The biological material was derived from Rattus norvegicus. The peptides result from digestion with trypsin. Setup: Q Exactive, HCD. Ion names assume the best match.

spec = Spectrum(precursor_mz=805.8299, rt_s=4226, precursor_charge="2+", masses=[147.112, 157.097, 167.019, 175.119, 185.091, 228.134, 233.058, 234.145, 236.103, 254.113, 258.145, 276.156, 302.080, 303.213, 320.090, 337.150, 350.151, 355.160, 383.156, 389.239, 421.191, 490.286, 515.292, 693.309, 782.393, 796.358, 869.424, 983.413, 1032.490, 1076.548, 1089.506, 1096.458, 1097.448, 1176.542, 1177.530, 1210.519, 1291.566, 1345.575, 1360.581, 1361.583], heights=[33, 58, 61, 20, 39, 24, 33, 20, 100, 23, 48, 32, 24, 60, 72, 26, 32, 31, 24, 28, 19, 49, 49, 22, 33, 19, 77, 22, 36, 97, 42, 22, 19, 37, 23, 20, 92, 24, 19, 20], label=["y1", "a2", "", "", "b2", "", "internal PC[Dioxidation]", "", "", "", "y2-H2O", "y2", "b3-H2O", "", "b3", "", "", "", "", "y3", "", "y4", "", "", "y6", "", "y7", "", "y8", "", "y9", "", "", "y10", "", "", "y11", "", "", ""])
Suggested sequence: SPC[Dioxidation]DSGYSYETIEK, 0.90
Modified residues: dioxidation on C3
Elemental formula: C67H99N15O29S
Theoretical neutral mass: 1609.6454 Da
Matched intensity: 48%
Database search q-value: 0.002
Protein: Microtubule-associated protein 1B (Map1b, P15205)
Residues: 1908-1921
Measured neutral mass: 1609.645 Da